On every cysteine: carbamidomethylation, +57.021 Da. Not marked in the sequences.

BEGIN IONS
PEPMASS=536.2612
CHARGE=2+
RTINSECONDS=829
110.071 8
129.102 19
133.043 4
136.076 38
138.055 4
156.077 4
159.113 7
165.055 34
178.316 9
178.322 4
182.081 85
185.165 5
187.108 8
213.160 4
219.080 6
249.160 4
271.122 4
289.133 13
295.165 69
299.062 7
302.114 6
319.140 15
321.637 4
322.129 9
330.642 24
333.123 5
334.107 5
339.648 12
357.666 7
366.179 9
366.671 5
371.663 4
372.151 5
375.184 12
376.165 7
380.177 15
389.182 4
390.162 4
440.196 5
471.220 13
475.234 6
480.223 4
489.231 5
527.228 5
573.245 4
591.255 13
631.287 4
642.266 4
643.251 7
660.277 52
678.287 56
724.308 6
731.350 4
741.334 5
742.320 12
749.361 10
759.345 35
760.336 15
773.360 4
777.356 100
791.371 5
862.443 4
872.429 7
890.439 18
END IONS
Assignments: 182.081 [y1] | 295.165 [y2] | 289.133 [b2] | 376.165 [b3] | 591.255 [b5] | 678.287 [b6] | 339.648 [b6 2+] | 777.356 [b7] | 389.182 [b7 2+] | 890.439 [b8] | 271.122 [b2-H2O] | 573.245 [b5-H2O] | 660.277 [b6-H2O] | 330.642 [b6-H2O 2+] | 759.345 [b7-H2O] | 760.336 [b7-NH3] | 380.177 [b7-H2O 2+] | 872.429 [b8-H2O] | 133.043 [a1] | 749.361 [a7] | 862.443 [a8] | 159.113 [SV-CO internal] | 185.165 [VL-CO internal] | 187.108 [SV internal] | 213.160 [VL internal] | 390.162 [SSQS internal] | 136.076 [immonium Y]
Call: CKSSQSVLY
Conf.: 0.99
Error: +1.1 ppm | Bond coverage: 6 of 8 | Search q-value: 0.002 | Species: Homo sapiens | Precursor neutral mass: 1070.508 Da | Specificity: one end was not made by the enzyme

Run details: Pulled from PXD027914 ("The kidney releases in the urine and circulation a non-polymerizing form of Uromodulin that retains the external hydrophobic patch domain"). The sample material stems from Homo sapiens. Sample details: method: Orbitrap Fusion Lumos, chymotrypsin digest, EThcD. Proteins were proteolysed with chymotrypsin. For these spectra the fragmentation method was HCD.